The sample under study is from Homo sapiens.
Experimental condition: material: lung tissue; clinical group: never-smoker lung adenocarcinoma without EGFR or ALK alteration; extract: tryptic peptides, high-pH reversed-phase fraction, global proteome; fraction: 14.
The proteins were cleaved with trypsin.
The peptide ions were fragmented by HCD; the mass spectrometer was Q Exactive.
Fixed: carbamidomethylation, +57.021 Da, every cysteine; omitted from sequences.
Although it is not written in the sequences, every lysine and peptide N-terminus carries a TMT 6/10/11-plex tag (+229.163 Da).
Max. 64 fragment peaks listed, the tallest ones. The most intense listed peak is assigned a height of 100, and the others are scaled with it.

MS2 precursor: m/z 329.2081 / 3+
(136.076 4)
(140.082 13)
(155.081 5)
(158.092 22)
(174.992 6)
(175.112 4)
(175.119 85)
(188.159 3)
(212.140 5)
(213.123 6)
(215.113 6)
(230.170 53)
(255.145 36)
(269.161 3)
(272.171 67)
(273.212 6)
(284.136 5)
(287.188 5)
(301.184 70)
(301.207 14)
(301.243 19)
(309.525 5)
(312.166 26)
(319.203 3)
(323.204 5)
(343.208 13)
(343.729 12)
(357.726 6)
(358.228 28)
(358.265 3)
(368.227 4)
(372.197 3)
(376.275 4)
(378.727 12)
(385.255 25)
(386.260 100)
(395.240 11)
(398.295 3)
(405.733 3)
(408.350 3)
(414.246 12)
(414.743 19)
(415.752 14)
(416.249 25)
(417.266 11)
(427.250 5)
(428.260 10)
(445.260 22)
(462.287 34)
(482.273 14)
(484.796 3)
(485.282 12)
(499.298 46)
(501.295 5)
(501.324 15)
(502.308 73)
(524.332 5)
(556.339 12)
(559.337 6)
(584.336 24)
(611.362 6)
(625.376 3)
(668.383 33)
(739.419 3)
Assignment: AGSRLPR
Confidence: firm
Modifications: only the fixed ones
Elemental formula: C39[13C]4H77N14[15N]O11
Calculated mass: 984.6032 Da
Error: -0.7 ppm
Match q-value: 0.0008
Measured neutral mass: 984.602 Da
Order taken from the database: none
Labelled peaks: {"175.119": "y_1", "301.184": "b_4^2+", "272.171": "y_2", "230.170": "cleaved tag", "255.145": "y_2-17", "668.383": "y_6-17", "358.228": "b_2", "385.255": "y_3", "584.336": "b_4-17", "445.260": "b_3", "158.092": "y_1-17", "301.207": "b_1", "343.208": "y_6^2+", "414.246": "internal-GSRL", "417.266": "a_3", "357.726": "b_5^2+", "273.212": "a_1", "611.362": "y_5-17", "524.332": "y_4-17", "427.250": "b_3-18", "323.204": "precursor-18^3+", "368.227": "y_3-17"}